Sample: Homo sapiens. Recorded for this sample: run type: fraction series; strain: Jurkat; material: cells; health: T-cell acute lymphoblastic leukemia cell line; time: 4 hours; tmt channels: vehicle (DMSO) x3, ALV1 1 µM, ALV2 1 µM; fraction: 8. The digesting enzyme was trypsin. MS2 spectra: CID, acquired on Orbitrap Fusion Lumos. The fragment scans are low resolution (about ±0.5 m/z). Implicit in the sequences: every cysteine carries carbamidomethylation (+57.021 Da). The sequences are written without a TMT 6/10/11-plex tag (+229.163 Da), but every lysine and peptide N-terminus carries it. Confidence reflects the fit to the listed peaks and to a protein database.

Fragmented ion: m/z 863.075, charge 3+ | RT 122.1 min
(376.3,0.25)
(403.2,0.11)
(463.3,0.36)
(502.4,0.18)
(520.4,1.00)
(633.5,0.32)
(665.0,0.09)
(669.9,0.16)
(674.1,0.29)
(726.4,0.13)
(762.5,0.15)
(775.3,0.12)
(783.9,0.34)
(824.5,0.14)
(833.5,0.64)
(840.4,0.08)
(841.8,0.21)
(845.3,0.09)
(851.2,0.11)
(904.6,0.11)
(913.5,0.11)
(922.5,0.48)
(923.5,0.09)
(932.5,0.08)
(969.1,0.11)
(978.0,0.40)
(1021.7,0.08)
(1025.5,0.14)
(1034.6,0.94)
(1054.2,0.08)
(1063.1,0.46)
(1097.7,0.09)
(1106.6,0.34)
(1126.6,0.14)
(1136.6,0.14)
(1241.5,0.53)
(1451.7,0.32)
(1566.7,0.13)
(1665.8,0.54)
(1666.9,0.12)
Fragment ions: {"y1 +K": 376.3, "y2 +S": 463.3, "y3 +G": 520.4, "y4 +I": 633.5, "y5 +E": 762.5, "y6 +C": 922.5, "y7 +V": 1021.7, "y8 +D": 1136.6, "y10^2 +PI": 674.1, "b5": 840.4, "b8 +GDN": 1126.6, "b9 +D": 1241.5, "b10^2 +P": 669.9, "b11 +I": 1451.7, "b11^2": 726.4, "b12 +D": 1566.7, "b12^2": 783.9, "b13 +V": 1665.8, "b13^2": 833.5, "b14^2 +C": 913.5, "b15^2 +E": 978.0, "b16^2 +I": 1034.6, "b17^2 +G": 1063.1, "b18^2 +S": 1106.6, "y10-H2O^2": 665.0, "b13-H2O^2": 824.5, "b15-H2O^2": 969.1, "b16-H2O^2": 1025.5, "b17-H2O^2": 1054.2, "b18-H2O^2": 1097.7, "y3-H2O or y7-H2O^2": 502.4, "b14-H2O^2 or y6-H2O": 904.6, "y6 13C": 923.5, "b13 13C": 1666.9}
Sequence: STN[Deamidated]CFGDNDPIDVCEIGSK (0.70); STNCFGDN[Deamidated]DPIDVCEIGSK (0.25)
Source protein: Inorganic pyrophosphatase 2, mitochondrial (PPA2, Q9H2U2)
Protein positions: 158-176
Species: Homo sapiens
Neutral mass: 2586.203 Da